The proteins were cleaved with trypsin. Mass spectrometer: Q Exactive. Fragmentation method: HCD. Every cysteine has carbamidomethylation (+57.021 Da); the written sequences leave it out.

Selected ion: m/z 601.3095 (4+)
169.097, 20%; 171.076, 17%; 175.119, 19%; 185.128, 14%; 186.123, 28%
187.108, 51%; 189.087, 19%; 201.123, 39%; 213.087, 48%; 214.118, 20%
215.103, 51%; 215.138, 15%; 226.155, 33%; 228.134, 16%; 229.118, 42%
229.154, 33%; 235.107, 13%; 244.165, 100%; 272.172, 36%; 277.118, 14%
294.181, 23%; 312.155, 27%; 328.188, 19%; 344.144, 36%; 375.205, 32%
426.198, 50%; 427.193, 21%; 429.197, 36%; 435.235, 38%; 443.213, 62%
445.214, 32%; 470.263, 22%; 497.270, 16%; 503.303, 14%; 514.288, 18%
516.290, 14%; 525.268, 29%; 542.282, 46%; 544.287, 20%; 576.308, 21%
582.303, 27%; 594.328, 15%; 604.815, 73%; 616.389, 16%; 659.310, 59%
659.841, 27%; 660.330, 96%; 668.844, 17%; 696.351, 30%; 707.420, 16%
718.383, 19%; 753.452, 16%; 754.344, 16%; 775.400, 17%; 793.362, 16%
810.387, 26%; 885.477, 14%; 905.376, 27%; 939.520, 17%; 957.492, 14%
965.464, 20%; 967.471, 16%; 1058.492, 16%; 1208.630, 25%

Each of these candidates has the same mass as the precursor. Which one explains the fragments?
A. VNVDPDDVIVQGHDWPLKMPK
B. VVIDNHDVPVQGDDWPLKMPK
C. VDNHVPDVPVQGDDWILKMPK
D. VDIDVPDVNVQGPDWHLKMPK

Pick D, VDIDVPDVNVQGPDWHLKMPK. Series b and y, matched ions: 12 for A, 4 for B, 5 for C and 18 for D.

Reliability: 0.99
Explained peaks: int. VN-CO 186.123, a2+ 187.108, int. DI-CO 201.123, int. PD 213.087, int. VN 214.118, b2+ 215.103, y2-H2O+ 226.155, int. VQ 228.134, int. DI 229.118, y2+ 244.165, int. DVP 312.155, b3+ 328.188, int. DID 344.144, y3+ 375.205, int. PDVN 426.198, b4+ 443.213, y7++ 470.263, y4+ 503.303, a5+ 514.288, int. PDVNV 525.268, b5+ 542.282, y9++ 576.308, y10++ 604.815, y5+ 616.389, y11-H2O++ 659.841, y11-NH3++ 660.330, y11++ 668.844, y12++ 718.383, y6+ 753.452, y13++ 775.400, y7+ 939.520, b9+ 967.471, y10+ 1208.630